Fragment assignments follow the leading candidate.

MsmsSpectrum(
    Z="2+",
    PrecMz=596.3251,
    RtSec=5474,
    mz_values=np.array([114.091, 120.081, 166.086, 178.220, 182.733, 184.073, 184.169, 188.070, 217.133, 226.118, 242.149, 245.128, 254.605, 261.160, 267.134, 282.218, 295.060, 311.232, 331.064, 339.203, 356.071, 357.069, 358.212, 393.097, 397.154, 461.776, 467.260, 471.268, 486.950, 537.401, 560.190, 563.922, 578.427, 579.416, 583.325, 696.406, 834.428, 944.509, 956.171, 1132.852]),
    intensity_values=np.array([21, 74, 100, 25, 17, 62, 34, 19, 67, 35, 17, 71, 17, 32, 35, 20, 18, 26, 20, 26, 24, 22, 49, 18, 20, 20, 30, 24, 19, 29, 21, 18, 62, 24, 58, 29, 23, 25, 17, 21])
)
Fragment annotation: 166.086 = y1, 120.081 = imm. F, 245.128 = b2, 217.133 = a2, 583.325 = b5, 358.212 = b3, 267.134 = y2, 467.260 = internal PQLQ, 696.406 = b6, 339.203 = internal LPQ, 834.428 = y7
Proposed sequence: PFLPQLQTTF
Probability: 99%
Molecular formula: C58H86N12O15; Calculated monoisotopic mass: 1190.6336 Da; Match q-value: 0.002; Protein's organism: Homo sapiens; Observed mass: 1190.636 Da

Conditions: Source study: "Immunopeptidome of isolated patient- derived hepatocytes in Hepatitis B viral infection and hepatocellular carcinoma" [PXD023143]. The sample under study is from Homo sapiens. Was there a digestion step? No, the peptides were measured without protease treatment. The spectra come from Orbitrap Fusion Lumos, and fragmentation was by HCD.